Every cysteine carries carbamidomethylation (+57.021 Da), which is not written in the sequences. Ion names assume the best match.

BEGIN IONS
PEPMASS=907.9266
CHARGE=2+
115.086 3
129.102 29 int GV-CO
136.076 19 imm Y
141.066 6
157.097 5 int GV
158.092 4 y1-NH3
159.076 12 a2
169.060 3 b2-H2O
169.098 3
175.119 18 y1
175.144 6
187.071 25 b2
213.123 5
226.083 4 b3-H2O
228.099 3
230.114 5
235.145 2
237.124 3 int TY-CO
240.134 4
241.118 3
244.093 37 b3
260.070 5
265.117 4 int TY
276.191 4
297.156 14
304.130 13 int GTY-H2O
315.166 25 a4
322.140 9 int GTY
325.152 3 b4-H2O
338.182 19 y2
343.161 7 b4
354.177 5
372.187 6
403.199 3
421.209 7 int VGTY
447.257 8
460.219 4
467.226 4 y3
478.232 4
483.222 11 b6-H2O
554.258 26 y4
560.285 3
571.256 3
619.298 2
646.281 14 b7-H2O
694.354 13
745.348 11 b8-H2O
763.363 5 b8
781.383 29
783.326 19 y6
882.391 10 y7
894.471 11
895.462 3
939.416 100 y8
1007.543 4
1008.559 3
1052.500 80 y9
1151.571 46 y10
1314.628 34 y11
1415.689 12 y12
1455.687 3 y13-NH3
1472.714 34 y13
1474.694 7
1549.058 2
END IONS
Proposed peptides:
1) GEGVGTYVIGVNDSEYR 90%
Modified residues: none
Mass error: -5.3 ppm
Backbone bonds with an ion: 14 of 16
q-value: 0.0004
Neutral mass: 1813.839 Da

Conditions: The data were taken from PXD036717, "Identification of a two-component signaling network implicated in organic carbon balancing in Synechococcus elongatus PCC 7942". Sample species: Synechococcus elongatus PCC 7942 = FACHB-805. Recorded for this sample: strain: PCC 7942; material: cells; genotype: sucrose export strain (CscB-SPS); extract: streptavidin-enriched biotinylated proteins; comparison: ManS-APEX2 bait versus parent strain without fusion. The enzyme used for digestion was trypsin. Instrument = Q Exactive. The peak lists were processed by MaxQuant, which moves fragments of known charge to their 1+ m/z.